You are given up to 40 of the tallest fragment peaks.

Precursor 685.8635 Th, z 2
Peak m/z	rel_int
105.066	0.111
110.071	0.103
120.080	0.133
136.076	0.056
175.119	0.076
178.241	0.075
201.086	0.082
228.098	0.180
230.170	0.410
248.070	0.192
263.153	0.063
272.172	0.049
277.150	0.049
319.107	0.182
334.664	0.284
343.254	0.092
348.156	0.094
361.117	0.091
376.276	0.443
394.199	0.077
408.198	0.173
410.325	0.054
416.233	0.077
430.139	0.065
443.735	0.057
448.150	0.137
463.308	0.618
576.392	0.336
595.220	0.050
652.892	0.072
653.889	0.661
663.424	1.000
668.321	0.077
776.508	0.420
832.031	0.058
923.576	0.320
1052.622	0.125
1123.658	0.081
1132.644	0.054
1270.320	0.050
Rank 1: SC(+57.02)AEFLSLSK(+229.16), confident, 99%
Mods: carbamidomethylation on C2 and a TMT 6/10/11-plex tag on K10; Chemical formula: C57[13C]4H100N13[15N]O19S; Precursor error: +0.7 ppm; Backbone bonds with an ion: 8 of 9; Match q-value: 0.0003; Protein match: ATP synthase subunit d, mitochondrial (ATP5PD, A0ABI8AKQ6); Residues: 100-109; Neutral mass: 1369.712 Da; Order not fixed by the main ion series: S1-C2
Peaks accounted for:
663.424 → y4
463.308 → y2
376.276 → y1
776.508 → y5
230.170 → whole tag
576.392 → y3
923.576 → y6
248.070 → b2
319.107 → b3
448.150 → b4
120.080 → Imm-F
1052.622 → y7
348.156 → int(AEF)
361.117 → int(C(+57.02)AE)
201.086 → int(AE)
1123.658 → y8
430.139 → b4-H2O
595.220 → b5

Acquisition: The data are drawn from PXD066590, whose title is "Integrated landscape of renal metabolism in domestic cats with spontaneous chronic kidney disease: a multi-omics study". The sample analysed here came from Felis catus. Experimental condition: material: kidney medulla. The protein sample was treated with trypsin for digestion. The instrument was Orbitrap Fusion Lumos.